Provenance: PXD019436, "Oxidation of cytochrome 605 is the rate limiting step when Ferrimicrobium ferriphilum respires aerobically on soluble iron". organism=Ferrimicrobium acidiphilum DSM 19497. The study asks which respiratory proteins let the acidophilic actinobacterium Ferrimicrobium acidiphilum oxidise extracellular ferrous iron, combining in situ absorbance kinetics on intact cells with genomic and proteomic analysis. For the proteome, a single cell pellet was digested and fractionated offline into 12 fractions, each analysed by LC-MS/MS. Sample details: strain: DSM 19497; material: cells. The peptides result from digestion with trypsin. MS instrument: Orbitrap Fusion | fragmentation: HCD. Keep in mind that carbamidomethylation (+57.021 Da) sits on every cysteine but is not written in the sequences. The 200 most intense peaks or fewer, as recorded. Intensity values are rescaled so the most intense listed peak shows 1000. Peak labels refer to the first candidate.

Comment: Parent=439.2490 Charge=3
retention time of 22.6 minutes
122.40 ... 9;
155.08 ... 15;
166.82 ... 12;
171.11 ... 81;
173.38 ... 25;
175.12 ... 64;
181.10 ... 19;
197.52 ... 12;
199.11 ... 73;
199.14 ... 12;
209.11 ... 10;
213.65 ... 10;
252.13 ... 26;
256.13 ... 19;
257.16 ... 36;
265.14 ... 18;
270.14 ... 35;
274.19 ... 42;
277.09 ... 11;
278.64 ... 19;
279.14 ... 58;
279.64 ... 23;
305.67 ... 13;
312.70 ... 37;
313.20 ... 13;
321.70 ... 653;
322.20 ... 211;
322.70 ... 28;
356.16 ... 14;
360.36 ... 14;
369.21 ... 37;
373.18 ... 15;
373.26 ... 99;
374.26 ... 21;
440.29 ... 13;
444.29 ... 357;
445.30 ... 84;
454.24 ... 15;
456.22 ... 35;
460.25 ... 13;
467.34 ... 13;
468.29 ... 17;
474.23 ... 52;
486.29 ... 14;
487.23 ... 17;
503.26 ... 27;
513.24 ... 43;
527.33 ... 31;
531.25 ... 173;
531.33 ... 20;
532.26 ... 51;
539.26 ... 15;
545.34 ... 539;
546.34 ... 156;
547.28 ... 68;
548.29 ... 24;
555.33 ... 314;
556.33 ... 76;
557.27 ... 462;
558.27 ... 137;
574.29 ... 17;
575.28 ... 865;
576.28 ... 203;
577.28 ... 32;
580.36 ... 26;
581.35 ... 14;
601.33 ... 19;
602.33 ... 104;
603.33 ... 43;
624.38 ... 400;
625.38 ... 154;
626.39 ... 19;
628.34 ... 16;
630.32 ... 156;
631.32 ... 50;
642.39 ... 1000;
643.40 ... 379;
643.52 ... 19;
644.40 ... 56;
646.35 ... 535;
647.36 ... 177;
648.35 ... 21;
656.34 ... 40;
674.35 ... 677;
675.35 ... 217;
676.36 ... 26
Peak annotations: y1 +R = 175.12 | y2 +V = 274.19 | y3 +V = 373.26 | y4 +A = 444.29 | y5 +T = 545.34 | y6 +P = 642.39 | y6(2+) = 321.70 | b4 = 474.23 | b5 +T = 575.28 | b6 +V = 674.35 | y2-17 = 257.16 | y5-18 = 527.33 | y6-18 = 624.38 | y6-18(2+) = 312.70 | b3-17 = 356.16 | b4-18 = 456.22 | b5-18 = 557.27 | b5-18(2+) = 279.14 | b6-18 = 656.34 | a5 = 547.28 | a6 = 646.35 | internal AV = 171.11 | internal PT-18 = 181.10 | internal PT = 199.11 | internal VPTA = 369.21 | internal RTTT = 460.25 | b5-18(2+) iso1 = 279.64 | y6-18(2+) iso1 = 313.20 | y6(2+) iso1 = 322.20 | y6(2+) iso2 = 322.70 | y3 iso1 = 374.26 | y4 iso1 = 445.30 | y5 iso1 = 546.34 | a5 iso1 = 548.29 | b5-18 iso1 = 558.27 | b5 iso1 = 576.28 | b5 iso2 = 577.28 | y6-18 iso1 = 625.38 | y6-18 iso2 = 626.39 | y6 iso1 = 643.40 | y6 iso2 = 644.40 | a6 iso1 = 647.36 | b6 iso1 = 675.35 | b6 iso2 = 676.36
Best match: DRTTTVPTAVVR (confident)
Mods: none
Molecular formula: C55H98N18O19
Theoretical neutral mass: 1314.7256 Da
Precursor error: -0.3 ppm
Intensity explained: 84%
Protein: Multifunctional 2-oxoglutarate metabolism enzyme (kgd, A0A0D8FS52)
Position in protein: 1187-1198
Species: Ferrimicrobium acidiphilum
Order taken from the database: D1-T4